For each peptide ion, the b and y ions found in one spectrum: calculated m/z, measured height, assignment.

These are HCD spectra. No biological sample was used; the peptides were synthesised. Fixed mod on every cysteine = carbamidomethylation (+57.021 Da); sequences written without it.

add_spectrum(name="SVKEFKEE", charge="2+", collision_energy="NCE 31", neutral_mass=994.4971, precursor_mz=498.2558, masses=np.array([405.198,809.404,681.309,552.266,187.108,148.060,444.245,424.729,591.314,454.740,719.409,315.203,277.103,848.451]), heights=np.array([999,739,350,300,190,160,160,130,90,60,50,40,30,30]), annotation=["y(3)","y(6)","y(5)","y(4)","b(2)","y(1)","b(4)","b(7)++","b(5)","y(7)++","b(6)","b(3)","y(2)","b(7)"])

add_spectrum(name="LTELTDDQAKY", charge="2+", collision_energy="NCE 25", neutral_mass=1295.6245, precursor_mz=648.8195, masses=np.array([1082.500,840.373,953.457,215.139,1183.548,344.182,739.326,182.081,310.176,457.266,624.299,987.463,592.278,381.213,509.272]), heights=np.array([999,929,589,519,330,310,290,240,200,100,100,90,70,60,60]), annotation=["y(9)","y(7)","y(8)","b(2)","y(10)","b(3)","y(6)","y(1)","y(2)","b(4)","y(5)","b(9)","y(10)++","y(3)","y(4)"])

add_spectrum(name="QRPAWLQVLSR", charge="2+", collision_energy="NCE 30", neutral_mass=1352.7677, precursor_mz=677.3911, masses=np.array([1069.615,285.167,175.119,535.311,979.547,715.446,880.479,1179.663,440.743,490.277,613.362,375.235,639.336,901.525,1092.631,752.420]), heights=np.array([999,519,240,140,110,80,80,80,40,40,40,30,30,30,30,20]), annotation=["y(9)","b(2)","y(1)","y(9)++","b(8)","y(6)","b(7)","b(10)","b(7)++","b(8)++","y(10)++","y(3)","b(5)","y(7)","b(9)","b(6)"])

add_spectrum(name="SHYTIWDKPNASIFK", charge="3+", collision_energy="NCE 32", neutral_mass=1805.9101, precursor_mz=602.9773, masses=np.array([225.098,603.319,776.430,388.162,791.917,294.181,147.113,489.209,388.719,710.385,452.766,602.293,659.861,1019.552,903.400,1205.631,565.334,700.833,494.297,788.373,407.265,657.317,510.280,516.251,1318.715,1031.495]), heights=np.array([999,539,519,290,270,230,180,170,160,130,100,100,100,90,80,80,50,50,40,40,30,30,20,20,20,10]), annotation=["b(2)","y(10)++","y(7)","b(3)","y(13)++","y(2)","y(1)","b(4)","y(7)++","y(12)++","y(8)++","b(5)","y(11)++","y(9)","b(7)","y(10)","y(5)","b(12)++","y(4)","b(6)","y(3)","b(11)++","y(9)++","b(8)++","y(11)","b(8)"])